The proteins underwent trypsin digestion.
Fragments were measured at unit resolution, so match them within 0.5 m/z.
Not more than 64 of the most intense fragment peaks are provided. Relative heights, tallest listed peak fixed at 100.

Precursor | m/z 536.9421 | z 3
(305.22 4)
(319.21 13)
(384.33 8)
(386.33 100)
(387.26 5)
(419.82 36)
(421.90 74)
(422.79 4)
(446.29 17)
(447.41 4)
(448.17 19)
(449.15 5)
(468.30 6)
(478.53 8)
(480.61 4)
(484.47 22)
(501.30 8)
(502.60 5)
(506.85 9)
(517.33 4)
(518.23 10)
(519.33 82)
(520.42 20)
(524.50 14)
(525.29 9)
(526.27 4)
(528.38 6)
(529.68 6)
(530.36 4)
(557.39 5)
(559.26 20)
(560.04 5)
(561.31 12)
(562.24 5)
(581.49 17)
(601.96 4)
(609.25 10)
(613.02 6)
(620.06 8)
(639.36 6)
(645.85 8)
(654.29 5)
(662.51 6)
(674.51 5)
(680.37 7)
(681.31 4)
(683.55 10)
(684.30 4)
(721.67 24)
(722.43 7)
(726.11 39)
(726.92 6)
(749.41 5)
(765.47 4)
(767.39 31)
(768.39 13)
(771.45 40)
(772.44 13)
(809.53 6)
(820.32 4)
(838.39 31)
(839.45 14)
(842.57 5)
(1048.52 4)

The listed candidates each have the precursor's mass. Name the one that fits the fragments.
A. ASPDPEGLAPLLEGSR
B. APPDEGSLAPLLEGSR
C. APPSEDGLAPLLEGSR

Selected: A, ASPDPEGLAPLLEGSR.

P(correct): 0.99
Labelled peaks: 319.21 [y3] | 384.33 [b8²⁺] | 386.33 [y7²⁺] | 419.82 [b9²⁺] | 421.90 [y8²⁺] | 448.17 [y4] | 449.15 [y4+i] | 478.53 [y9²⁺] | 506.85 [y10²⁺] | 561.31 [y5] | 562.24 [y5+i] | 581.49 [b12²⁺] | 620.06 [y12²⁺] | 645.85 [b13²⁺] | 654.29 [b7] | 726.11 [y14²⁺] | 767.39 [b8] | 768.39 [b8+i] | 771.45 [y7] | 772.44 [y7+i] | 838.39 [b9] | 839.45 [b9+i] | 842.57 [y8] | 1048.52 [b11]